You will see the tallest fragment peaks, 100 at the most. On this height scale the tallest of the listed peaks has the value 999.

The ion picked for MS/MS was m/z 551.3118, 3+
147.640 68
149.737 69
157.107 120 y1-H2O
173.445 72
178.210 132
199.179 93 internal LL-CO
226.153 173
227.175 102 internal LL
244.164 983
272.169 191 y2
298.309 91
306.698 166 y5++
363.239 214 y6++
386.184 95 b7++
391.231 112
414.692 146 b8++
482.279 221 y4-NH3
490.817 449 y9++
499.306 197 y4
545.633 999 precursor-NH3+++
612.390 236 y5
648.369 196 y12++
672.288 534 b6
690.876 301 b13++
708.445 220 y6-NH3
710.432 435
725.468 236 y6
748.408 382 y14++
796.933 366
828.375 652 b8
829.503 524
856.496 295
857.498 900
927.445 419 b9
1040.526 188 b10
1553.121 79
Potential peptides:
1. RAEADEVGVLLARPR: confident
Elemental formula: C70H122N24O22; Matched intensity: 60%; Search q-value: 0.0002; Observed mass: 1650.914 Da

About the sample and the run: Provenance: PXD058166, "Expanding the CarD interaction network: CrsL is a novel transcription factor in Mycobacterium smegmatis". The sample originates from Mycolicibacterium smegmatis. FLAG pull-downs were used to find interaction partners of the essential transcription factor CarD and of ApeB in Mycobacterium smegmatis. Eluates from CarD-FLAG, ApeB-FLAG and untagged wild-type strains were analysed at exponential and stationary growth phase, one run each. Anti-FLAG M2 resin immunoprecipitation from lysates, elution with 3x FLAG peptide, tryptic digestion; nanoLC on Acclaim PepMap100 50 cm column coupled to Orbitrap Fusion Lumos, label-free. Sample details: material: cells; genotype: wild type (untagged); time: stationary phase (24 h); medium: Middlebrook 7H9 with 0.2% glycerol and 0.05% Tween 80; extract: anti-FLAG immunoprecipitation eluate. The sample was digested using trypsin. Precursors were fragmented using HCD; instrument: Orbitrap Fusion Lumos.